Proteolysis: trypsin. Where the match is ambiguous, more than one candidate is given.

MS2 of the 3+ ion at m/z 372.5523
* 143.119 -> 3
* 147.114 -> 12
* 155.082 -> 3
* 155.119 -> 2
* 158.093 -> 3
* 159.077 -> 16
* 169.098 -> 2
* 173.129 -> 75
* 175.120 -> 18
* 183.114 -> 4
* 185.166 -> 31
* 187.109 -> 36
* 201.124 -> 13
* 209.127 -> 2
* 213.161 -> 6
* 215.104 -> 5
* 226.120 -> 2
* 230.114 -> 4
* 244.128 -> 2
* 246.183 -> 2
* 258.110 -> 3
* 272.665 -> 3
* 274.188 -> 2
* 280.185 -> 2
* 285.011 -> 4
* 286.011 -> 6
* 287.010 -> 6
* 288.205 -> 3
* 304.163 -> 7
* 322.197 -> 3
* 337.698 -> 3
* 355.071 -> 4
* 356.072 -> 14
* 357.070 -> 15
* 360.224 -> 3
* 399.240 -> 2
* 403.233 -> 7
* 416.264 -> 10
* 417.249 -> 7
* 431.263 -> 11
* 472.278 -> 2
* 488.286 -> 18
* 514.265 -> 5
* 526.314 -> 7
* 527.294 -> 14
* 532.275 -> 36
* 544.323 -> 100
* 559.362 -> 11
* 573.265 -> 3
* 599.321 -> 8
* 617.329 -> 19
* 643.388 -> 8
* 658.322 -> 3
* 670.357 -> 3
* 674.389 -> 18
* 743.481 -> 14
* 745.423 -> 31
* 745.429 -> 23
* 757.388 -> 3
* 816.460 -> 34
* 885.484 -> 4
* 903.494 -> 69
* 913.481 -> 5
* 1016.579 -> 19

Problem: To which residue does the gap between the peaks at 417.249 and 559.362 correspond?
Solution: Difference 142.113, in line with lysine (K) with methylation (residue mass 142.111).

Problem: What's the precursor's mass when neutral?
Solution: 1114.635 Da; that is (m/z − 1.00728) times 3.

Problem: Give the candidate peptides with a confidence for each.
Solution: VLSAADK(+14.02)GNVK [very likely]

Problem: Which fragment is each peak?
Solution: 147.114: y1, 185.166: a2, 209.127: y4++, 213.161: b2, 230.114: internal-SAA, 246.183: y2, 258.110: internal-AAD, 280.185: y5++, 337.698: y6++, 360.224: y3, 399.240: y4-H2O, 417.249: y4, 559.362: y5, 674.389: y6, 745.423: y7, 816.460: y8, 885.484: y9-H2O, 903.494: y9, 1016.579: y10